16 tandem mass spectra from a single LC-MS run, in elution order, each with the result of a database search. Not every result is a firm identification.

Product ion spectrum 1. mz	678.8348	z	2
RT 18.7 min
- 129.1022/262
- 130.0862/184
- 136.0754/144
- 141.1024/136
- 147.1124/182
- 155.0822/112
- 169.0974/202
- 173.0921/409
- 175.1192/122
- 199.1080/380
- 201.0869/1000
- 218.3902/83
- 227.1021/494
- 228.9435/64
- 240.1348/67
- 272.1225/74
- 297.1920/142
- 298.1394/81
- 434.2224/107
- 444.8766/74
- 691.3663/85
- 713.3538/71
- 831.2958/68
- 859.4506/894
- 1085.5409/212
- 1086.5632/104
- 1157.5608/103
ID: AEAPEPAKEASEK 0.95
Bond coverage: 6 of 12
Neutral mass: 1355.655 Da
Annotation:
m/z 129.1022: y1-H2O
m/z 130.0862: y1-NH3
m/z 141.1024: int(AP-CO)
m/z 147.1124: y1
m/z 169.0974: int(AP)
m/z 173.0921: a2
m/z 199.1080: int(PE-CO)
m/z 201.0869: b2
m/z 227.1021: int(PE)
m/z 272.1225: b3
m/z 297.1920: int(PAK)
m/z 298.1394: int(EAP)
m/z 434.2224: y4
m/z 691.3663: y6
m/z 859.4506: y8
m/z 1085.5409: y10

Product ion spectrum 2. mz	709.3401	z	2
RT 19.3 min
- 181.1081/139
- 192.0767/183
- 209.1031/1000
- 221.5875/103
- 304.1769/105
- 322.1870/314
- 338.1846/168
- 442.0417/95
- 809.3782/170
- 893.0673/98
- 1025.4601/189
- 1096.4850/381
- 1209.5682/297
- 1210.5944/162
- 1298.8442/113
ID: AHLASEGGVEEYR 0.90
Bond coverage: 5 of 12
Neutral mass: 1416.666 Da
Annotation:
m/z 181.1081: a2
m/z 209.1031: b2
m/z 304.1769: b3-H2O
m/z 322.1870: b3
m/z 338.1846: y2
m/z 809.3782: y7
m/z 1025.4601: y9
m/z 1096.4850: y10
m/z 1209.5682: y11

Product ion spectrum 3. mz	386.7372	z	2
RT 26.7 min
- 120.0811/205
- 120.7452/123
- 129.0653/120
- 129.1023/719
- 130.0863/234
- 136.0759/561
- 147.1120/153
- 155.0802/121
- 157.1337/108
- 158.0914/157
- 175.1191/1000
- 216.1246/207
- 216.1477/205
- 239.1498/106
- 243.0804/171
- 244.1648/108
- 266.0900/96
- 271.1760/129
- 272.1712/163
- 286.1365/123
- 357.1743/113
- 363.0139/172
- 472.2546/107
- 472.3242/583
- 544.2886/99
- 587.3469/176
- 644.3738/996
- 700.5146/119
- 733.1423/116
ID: KGDLAIR 0.90
Bond coverage: 4 of 6
Neutral mass: 771.460 Da
Annotation:
m/z 158.0914: y1-NH3
m/z 175.1191: y1
m/z 271.1760: y2-NH3
m/z 357.1743: int(GDLA)
m/z 472.3242: y4
m/z 587.3469: y5
m/z 644.3738: y6

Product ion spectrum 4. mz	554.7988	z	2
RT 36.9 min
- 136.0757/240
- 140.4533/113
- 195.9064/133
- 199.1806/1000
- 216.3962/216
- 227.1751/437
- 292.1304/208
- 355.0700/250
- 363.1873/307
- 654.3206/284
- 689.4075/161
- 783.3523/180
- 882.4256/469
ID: LLVEYQTDK 0.95
Bond coverage: 3 of 8
Neutral mass: 1107.583 Da
Annotation:
m/z 136.0757: Y immonium
m/z 199.1806: a2
m/z 227.1751: b2
m/z 292.1304: int(YQ)
m/z 363.1873: y3
m/z 783.3523: y6
m/z 882.4256: y7

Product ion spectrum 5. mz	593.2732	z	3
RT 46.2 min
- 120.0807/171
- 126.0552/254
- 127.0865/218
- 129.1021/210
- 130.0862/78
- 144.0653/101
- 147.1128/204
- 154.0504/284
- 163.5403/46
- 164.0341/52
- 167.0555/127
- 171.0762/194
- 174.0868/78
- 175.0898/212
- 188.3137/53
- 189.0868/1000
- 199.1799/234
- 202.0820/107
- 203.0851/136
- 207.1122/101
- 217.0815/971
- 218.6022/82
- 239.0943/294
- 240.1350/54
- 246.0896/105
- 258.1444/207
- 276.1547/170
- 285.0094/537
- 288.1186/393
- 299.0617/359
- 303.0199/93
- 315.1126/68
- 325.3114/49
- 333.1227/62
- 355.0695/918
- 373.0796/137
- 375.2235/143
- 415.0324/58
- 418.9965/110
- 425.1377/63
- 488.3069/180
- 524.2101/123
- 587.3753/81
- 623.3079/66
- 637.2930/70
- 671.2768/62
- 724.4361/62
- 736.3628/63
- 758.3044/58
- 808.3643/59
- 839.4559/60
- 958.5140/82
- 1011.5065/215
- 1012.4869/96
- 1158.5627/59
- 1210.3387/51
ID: SEAMNSFGDDHVLVEK 0.99
Bond coverage: 11 of 15
Neutral mass: 1776.798 Da
Annotation:
m/z 120.0807: F immonium
m/z 129.1021: y1-H2O
m/z 130.0862: y1-NH3
m/z 147.1128: y1
m/z 174.0868: int(NS-CO)
m/z 175.0898: int(AM-CO)
m/z 189.0868: a2
m/z 202.0820: int(NS)
m/z 203.0851: int(AM)
m/z 217.0815: b2
m/z 246.0896: int(MN)
m/z 258.1444: y2-H2O
m/z 276.1547: y2
m/z 288.1186: b3
m/z 315.1126: int(MNS-H2O)
m/z 333.1227: int(MNS)
m/z 375.2235: y3
m/z 425.1377: int(GDDH)
m/z 488.3069: y4
m/z 587.3753: y5
m/z 623.3079: y11^2+
m/z 724.4361: y6
m/z 839.4559: y7
m/z 1011.5065: y9

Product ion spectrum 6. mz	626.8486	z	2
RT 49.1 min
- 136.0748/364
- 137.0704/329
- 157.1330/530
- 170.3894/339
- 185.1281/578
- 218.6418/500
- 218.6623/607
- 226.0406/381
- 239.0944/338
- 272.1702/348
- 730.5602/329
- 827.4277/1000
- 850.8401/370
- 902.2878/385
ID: ALLQPSIEEPR 0.80
Neutral mass: 1251.683 Da
Annotation:
m/z 157.1330: a2
m/z 185.1281: b2
m/z 272.1702: y2
m/z 827.4277: y7

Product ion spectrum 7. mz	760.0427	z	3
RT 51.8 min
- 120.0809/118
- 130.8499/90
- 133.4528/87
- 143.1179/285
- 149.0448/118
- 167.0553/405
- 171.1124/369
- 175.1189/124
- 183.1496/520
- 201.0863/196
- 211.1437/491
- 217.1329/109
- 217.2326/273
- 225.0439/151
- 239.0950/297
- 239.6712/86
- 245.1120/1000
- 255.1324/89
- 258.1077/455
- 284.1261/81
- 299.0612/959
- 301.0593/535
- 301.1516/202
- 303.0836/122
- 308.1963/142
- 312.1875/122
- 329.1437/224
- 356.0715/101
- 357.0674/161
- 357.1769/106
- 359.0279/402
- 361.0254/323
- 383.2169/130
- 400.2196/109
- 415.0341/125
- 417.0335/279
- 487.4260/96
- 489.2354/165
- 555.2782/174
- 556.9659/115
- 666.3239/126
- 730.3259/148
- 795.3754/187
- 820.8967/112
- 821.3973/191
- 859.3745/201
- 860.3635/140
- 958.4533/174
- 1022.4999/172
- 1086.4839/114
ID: VAEGAPLPLTQDQVEAEM[+15.9949]AHR 0.90
Bond coverage: 9 of 20
Neutral mass: 2277.106 Da
Annotation:
m/z 143.1179: a2
m/z 171.1124: b2
m/z 175.1189: y1
m/z 357.1769: b4
m/z 383.2169: y3
m/z 730.3259: y6
m/z 795.3754: y7-CH4SO
m/z 820.8967: y14^2+
m/z 821.3973: y14^2+ isotope
m/z 859.3745: y7
m/z 958.4533: y8
m/z 1022.4999: y9-CH4SO
m/z 1086.4839: y9

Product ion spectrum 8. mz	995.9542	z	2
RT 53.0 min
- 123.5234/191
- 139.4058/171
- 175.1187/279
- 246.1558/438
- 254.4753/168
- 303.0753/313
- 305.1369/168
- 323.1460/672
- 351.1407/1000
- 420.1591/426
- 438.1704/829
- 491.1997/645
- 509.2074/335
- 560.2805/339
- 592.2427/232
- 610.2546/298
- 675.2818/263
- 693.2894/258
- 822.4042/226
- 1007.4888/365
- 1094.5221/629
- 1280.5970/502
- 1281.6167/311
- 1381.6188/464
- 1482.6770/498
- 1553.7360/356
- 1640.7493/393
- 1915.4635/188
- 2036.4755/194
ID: unassigned
Neutral mass: 1989.894 Da

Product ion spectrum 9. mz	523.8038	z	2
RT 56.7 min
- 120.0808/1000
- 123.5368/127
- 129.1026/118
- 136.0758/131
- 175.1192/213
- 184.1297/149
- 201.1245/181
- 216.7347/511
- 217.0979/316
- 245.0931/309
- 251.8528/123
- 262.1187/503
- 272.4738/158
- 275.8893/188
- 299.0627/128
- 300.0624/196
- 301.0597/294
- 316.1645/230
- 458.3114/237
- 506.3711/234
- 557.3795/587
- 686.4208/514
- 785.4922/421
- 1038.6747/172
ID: no peptide assigned
Neutral mass: 1045.593 Da

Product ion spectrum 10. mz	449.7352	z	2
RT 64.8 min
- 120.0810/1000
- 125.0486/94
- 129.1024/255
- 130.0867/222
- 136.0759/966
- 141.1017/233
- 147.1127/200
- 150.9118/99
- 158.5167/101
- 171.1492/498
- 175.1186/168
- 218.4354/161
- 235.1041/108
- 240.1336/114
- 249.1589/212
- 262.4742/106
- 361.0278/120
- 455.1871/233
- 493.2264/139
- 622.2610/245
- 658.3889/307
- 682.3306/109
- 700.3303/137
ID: unknown
Neutral mass: 897.456 Da

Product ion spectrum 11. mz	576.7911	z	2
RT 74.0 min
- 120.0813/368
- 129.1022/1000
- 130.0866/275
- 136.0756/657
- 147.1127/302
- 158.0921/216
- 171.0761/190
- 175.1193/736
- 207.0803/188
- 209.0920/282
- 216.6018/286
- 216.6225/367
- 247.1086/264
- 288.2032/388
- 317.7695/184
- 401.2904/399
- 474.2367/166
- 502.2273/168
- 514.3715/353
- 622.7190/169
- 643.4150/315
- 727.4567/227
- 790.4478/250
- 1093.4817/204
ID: M[+15.9949]SQM[+15.9949]ELILR 0.99
Bond coverage: 6 of 8
Neutral mass: 1151.568 Da
Annotation:
m/z 158.0921: y1-NH3
m/z 171.0761: b2-CH4SO
m/z 175.1193: y1
m/z 207.0803: a2
m/z 288.2032: y2
m/z 401.2904: y3
m/z 514.3715: y4
m/z 643.4150: y5
m/z 790.4478: y6

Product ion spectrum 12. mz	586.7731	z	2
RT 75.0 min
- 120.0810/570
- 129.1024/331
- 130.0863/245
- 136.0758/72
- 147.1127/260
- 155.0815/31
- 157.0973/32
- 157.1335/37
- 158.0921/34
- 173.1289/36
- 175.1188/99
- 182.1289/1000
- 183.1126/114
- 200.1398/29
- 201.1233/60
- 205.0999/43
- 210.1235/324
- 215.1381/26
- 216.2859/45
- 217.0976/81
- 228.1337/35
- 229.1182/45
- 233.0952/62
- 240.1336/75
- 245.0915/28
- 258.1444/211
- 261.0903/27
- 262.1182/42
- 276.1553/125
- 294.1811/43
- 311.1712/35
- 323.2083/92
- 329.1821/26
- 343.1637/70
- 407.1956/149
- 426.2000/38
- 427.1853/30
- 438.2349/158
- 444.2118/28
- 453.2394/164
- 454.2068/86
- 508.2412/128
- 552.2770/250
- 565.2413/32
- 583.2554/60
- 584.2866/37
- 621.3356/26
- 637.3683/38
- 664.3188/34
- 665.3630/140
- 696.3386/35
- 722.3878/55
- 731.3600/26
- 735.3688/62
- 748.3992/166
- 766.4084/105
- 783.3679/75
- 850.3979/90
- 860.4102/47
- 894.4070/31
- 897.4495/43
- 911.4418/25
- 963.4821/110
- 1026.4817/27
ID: FNQSLEC[+57.0215]FK 0.99
Bond coverage: 7 of 8
Neutral mass: 1171.532 Da
Annotation:
m/z 120.0810: F immonium
m/z 129.1024: y1-H2O
m/z 130.0863: y1-NH3
m/z 147.1127: y1
m/z 245.0915: b2-NH3
m/z 262.1182: b2
m/z 294.1811: y2
m/z 311.1712: int(QSL-H2O)
m/z 329.1821: int(QSL)
m/z 454.2068: y3
m/z 565.2413: y4-H2O
m/z 583.2554: y4
m/z 696.3386: y5
m/z 783.3679: y6
m/z 894.4070: y7-NH3

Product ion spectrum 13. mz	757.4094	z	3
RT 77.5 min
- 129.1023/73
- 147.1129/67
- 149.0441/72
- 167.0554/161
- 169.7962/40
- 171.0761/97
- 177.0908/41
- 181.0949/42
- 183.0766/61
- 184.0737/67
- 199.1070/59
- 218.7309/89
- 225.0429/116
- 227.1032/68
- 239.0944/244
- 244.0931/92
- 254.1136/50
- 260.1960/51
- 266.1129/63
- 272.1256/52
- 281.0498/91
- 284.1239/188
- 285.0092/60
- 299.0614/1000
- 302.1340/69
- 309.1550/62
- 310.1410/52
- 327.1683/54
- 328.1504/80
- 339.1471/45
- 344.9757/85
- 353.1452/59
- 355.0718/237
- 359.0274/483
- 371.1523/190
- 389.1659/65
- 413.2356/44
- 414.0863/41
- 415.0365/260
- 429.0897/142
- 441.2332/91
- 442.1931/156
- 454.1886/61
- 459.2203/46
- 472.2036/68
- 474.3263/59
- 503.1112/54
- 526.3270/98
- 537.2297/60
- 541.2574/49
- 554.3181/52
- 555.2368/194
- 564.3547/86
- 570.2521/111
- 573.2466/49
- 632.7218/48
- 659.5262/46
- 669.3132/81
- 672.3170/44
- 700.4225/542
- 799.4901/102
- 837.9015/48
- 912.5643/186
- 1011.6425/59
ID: [+42.0106]-ASTSTTVPTQDQVLVPETLLK 0.90
Bond coverage: 8 of 20
Neutral mass: 2269.206 Da
Annotation:
m/z 129.1023: y1-H2O
m/z 147.1129: y1
m/z 183.0766: b2-H2O
m/z 260.1960: y2
m/z 284.1239: b3-H2O
m/z 302.1340: b3
m/z 309.1550: int(PTQ-H2O)
m/z 310.1410: int(PET-H2O)
m/z 327.1683: int(PTQ)
m/z 328.1504: int(PET)
m/z 371.1523: b4-H2O
m/z 389.1659: b4
m/z 441.2332: int(PETL)
m/z 442.1931: int(PTQD)
m/z 472.2036: b5-H2O
m/z 474.3263: y4
m/z 554.3181: int(PETLL)
m/z 570.2521: int(PTQDQ)
m/z 573.2466: b6-H2O
m/z 672.3170: b7-H2O
m/z 700.4225: y6
m/z 799.4901: y7
m/z 1011.6425: y9

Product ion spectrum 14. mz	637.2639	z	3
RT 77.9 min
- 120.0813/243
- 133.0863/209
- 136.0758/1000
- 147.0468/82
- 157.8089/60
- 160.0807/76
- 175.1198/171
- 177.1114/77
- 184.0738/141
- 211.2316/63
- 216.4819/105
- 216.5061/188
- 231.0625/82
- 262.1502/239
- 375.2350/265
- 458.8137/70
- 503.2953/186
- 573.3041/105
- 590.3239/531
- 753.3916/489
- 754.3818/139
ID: no reliable match
Neutral mass: 1908.770 Da

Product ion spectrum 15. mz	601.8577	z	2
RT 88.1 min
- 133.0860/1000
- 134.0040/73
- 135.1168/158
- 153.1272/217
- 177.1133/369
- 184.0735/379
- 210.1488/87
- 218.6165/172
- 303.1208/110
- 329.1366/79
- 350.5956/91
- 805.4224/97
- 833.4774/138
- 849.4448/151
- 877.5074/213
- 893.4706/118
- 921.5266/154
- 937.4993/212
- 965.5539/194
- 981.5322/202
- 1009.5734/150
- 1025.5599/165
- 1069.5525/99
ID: unidentified
Neutral mass: 1201.701 Da

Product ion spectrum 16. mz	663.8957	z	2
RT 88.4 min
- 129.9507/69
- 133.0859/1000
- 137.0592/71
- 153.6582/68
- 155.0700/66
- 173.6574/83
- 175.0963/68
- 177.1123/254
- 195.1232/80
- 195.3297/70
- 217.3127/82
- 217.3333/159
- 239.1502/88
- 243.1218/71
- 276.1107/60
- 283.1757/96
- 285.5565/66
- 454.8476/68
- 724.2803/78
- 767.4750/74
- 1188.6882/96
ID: no confident match
Neutral mass: 1325.777 Da

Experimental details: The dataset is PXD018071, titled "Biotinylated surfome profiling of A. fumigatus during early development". Origin (species): Aspergillus fumigatus CEA10. Recorded for this sample: strain: CEA10; extract: SDS buffer extract. For digestion, trypsin was used. Instrument used: Q Exactive HF.